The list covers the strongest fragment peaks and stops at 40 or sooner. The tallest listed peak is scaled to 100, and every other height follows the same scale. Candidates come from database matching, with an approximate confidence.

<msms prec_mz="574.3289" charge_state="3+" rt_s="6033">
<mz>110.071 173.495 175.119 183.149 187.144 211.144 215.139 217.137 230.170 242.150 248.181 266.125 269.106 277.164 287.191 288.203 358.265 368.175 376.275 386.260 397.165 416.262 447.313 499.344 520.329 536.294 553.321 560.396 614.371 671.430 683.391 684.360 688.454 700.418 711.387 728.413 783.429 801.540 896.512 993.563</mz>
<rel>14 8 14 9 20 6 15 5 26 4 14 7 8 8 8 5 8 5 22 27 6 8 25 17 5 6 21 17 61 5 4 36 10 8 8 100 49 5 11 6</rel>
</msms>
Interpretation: (tmt)-GVIDNPLVMHQLR 0.99
Modifications: a TMT 6/10/11-plex tag on the N-terminus | Chemical formula: C73[13C]4H130N21[15N]O20S | Mass error: -0.5 ppm | Share of listed intensity explained: 76% | Cleavages seen: 12 of 12 | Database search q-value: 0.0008 | Residues whose order the peaks leave open: none
Peak labels:
110.071 → imm H
175.119 → y1
183.149 → internal PL-CO
211.144 → internal PL
230.170 → whole tag
242.150 → internal QL
266.125 → internal HQ
269.106 → internal MH
277.164 → y4²⁺
287.191 → b1
288.203 → y2
358.265 → a2
368.175 → internal VMH
386.260 → b2
397.165 → internal MHQ
416.262 → y3
499.344 → b3
536.294 → y4-NH3
553.321 → y4
614.371 → b4
684.360 → y5
700.418 → a5
711.387 → b5-NH3
728.413 → b5
783.429 → y6
896.512 → y7
993.563 → y8

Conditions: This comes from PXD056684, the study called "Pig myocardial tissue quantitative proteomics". Species sampled: Sus scrofa domesticus. Conditions of this sample: strain: Large White; material: myocardial tissue. The digesting enzyme was trypsin. How were the spectra acquired? On Orbitrap Fusion, using HCD.